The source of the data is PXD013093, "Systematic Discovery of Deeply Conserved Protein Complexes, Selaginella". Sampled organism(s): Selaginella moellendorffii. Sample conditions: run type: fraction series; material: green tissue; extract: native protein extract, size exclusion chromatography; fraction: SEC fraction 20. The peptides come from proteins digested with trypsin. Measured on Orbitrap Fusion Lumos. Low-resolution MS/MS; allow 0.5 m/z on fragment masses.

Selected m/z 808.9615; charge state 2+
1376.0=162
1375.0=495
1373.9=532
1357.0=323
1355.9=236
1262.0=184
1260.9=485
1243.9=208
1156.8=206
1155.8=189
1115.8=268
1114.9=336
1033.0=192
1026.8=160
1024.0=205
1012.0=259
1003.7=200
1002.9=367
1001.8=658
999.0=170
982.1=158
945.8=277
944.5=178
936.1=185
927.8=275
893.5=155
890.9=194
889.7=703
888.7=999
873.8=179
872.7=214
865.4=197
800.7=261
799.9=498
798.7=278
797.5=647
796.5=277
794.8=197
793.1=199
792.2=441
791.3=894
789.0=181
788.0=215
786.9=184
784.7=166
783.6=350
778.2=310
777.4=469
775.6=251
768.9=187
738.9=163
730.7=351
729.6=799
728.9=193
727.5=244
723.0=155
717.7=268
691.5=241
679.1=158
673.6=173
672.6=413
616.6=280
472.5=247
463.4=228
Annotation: 472.5 = y4, 672.6 = y6 +SL, 888.7 = y8 +SE, 1001.8 = y9 +I, 1114.9 = y10 +L, 1243.9 = y11 +E, 1357.0 = y12 +L, 679.1 = y12²⁺, 616.6 = b5, 729.6 = b6 +I, 945.8 = b8 +SE, 1260.9 = b11 +SLD, 1373.9 = b12 +L, 927.8 = b8-H2O, 1355.9 = b12-H2O, 799.9 = prec-H2O²⁺, 673.6 = y6+i, 730.7 = b6+i, 889.7 = y8+i, 1002.9 = y9+i, 1115.8 = y10+i, 1262.0 = b11+i, 1375.0 = b12+i
Top hit: FLLELISESLDLPK
Est. probability: 95%
Could also be: n/a
Chemical formula: C76H125N15O23
Calculated monoisotopic mass: 1615.9073 Da
Precursor error: +0.7 ppm
Backbone bonds with an ion: 9 of 13